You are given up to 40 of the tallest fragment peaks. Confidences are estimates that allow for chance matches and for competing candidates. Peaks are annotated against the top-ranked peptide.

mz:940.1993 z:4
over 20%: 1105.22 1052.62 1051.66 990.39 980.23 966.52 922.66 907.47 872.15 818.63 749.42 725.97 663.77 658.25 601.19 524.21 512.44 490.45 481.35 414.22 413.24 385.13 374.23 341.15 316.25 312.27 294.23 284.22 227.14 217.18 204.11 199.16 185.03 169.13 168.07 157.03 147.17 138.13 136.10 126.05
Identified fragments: no ion series assigned
Leading candidate: not identified
Observed mass: 3756.768 Da

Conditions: Taxon: Mus musculus. The peptides were measured on Orbitrap Fusion Lumos. Fragment tolerance: 0.5 m/z.